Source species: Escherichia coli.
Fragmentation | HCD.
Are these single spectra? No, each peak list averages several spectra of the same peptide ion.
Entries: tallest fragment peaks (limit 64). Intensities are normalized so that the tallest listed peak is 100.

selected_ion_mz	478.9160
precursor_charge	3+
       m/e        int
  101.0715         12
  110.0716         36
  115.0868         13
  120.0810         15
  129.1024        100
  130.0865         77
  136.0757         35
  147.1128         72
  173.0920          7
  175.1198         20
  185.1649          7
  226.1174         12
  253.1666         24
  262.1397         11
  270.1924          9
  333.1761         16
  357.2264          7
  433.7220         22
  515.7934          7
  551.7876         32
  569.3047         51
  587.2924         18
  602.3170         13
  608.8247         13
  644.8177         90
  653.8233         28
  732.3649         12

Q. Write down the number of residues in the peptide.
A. 12 amino acid residues.

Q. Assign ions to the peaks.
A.
m/z 147.1128: y1 +K
m/z 262.1397: y2 +D
m/z 333.1761: y3 +A
m/z 433.7220: y7^2
m/z 270.1924: b2 +IR
m/z 357.2264: b3 +S
m/z 569.3047: b5 +PD
m/z 732.3649: b6 +Y
m/z 551.7876: b9^2 +VRD
m/z 644.8177: b11^2 +AD
m/z 129.1024: y1-H2O
m/z 130.0865: y1-NH3
m/z 253.1666: b2-NH3
m/z 136.0757: imm Y

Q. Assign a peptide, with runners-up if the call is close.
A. IRSPDYVRDADK - 99%

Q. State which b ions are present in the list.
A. b2, b3, b5, b6, b9 and b11.

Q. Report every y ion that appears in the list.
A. y1, y2, y3 and y7.

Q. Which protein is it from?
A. Trk system potassium uptake protein TrkA (trkA, P0AGI8), residues 99 to 110.

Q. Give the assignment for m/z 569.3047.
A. At m/z 569.3047 the ion is b5, which denotes the first 5 residues (IRSPD), charge 1+.